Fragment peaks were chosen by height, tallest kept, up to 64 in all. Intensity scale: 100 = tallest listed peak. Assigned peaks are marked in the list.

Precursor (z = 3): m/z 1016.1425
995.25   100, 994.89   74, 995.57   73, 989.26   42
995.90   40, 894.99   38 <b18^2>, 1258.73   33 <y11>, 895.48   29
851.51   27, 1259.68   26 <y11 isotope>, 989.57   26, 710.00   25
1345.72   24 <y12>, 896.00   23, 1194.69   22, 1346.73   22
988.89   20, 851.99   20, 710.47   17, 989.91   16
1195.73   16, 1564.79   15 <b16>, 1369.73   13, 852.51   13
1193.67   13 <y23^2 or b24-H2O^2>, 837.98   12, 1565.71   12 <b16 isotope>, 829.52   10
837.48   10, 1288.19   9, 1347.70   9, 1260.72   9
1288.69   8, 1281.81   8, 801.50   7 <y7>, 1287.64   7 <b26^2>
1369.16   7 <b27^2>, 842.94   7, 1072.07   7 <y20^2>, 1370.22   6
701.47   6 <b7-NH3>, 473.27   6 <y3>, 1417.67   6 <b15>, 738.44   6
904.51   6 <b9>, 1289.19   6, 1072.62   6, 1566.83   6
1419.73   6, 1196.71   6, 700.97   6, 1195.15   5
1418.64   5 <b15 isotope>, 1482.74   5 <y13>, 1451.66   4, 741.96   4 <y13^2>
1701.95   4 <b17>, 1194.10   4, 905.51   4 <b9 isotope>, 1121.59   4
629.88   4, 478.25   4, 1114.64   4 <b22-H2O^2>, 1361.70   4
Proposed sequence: SMNQSLGADRSAGAAFHSPNVM(ox)GTGIYYK (confidence 90%)
Calculated mass: 3045.4073 Da
Error: -0.5 ppm
Bond coverage: 8 of 28
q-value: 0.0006
Source protein: Porin (BAE27_08655, A0A1E7YM41)
Residues: 149-177
Organism: Acidithiobacillus caldus
Measured neutral mass: 3045.406 Da

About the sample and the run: Organism(s): Acidithiobacillus caldus. Part of a biomining project studying planktonic and mineral-attached (biofilm) cells of acidophilic bacteria during chalcopyrite bioleaching, alone or in combinations and inoculation orders. This dataset holds proteomes of planktonic Acidithiobacillus caldus cells. The sample: material: planktonic cells. Protein cleavage by trypsin. Which instrument? LTQ Orbitrap Elite. The fragment scans are low resolution (about ±0.5 m/z).